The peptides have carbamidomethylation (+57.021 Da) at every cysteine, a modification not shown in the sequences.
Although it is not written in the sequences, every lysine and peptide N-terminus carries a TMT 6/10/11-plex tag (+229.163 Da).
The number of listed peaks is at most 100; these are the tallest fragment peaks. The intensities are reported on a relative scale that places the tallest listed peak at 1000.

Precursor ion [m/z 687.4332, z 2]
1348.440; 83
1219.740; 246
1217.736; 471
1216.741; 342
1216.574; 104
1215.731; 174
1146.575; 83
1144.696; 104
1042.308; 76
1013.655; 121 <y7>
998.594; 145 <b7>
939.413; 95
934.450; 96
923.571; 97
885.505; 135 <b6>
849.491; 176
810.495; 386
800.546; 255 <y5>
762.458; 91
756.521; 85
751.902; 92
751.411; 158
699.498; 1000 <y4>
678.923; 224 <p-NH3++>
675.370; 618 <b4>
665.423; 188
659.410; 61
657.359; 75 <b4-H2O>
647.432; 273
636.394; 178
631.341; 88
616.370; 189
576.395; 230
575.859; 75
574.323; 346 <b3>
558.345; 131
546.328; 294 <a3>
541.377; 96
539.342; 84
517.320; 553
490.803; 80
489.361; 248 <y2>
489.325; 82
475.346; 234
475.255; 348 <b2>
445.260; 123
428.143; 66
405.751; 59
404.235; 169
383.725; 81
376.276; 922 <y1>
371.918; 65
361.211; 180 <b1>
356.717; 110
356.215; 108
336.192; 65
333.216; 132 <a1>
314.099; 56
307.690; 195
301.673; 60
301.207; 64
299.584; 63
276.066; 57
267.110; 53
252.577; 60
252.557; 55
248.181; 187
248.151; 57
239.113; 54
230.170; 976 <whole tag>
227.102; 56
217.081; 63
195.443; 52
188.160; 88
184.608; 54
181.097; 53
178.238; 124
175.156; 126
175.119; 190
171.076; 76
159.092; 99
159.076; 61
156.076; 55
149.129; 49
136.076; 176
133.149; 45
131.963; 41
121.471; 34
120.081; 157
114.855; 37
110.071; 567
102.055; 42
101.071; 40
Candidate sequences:
* MNVTPLLK (confidence 0.98)
Modified residues: only the fixed ones
Molecular formula: C57[13C]8H114N12[15N]2O15S
Precursor error: +0.0 ppm
Backbone bonds with an ion: 6 of 7
Neutral mass: 1372.852 Da
Order taken from the database: P5-L6
Probably co-isolated: SSLPPVLGTESDATVK (3+, m/z 687.06): b2 = 404.235 | y2 = 475.346 | b3 = 517.320 | y3 = 576.395 | y4 = 647.432 | y5 = 762.458 | b6 = 810.495 | y6 = 849.491

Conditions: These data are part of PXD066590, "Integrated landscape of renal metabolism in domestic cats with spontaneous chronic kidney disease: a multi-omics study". The sample was taken from Felis catus. enzyme=trypsin. Spectra from Orbitrap Fusion Lumos.